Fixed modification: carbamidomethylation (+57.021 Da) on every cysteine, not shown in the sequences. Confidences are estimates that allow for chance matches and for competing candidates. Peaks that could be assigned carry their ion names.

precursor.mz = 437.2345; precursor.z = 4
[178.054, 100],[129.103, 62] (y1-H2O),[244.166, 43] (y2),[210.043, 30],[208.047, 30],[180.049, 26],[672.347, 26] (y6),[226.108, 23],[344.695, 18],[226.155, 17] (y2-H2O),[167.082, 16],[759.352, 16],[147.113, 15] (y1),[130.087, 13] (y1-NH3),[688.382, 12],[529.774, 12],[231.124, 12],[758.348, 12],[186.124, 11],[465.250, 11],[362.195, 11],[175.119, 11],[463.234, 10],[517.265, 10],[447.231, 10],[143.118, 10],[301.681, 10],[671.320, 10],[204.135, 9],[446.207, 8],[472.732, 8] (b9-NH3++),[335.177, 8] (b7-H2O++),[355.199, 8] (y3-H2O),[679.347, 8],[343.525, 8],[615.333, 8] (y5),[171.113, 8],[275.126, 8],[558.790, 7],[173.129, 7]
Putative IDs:
* QMGKGGKHHLGLEEPK - probable, 90%
Modified residues: none
Calculated monoisotopic mass: 1744.9043 Da
Mass error: +2.6 ppm
Bonds covered: 4 of 15
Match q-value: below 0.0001
Source protein: Insulin-like growth factor-binding protein 2 (IGFBP2, P18065)
Protein's organism: Homo sapiens
Precursor neutral mass: 1744.909 Da

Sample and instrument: The sample material stems from Homo sapiens. The sample: material: conditioned medium; extract: GFP-trap immunoprecipitation after DTBP cross-linking. The peptides come from proteins digested with trypsin. The peptide ions were fragmented by HCD; the mass spectrometer was Q Exactive HF.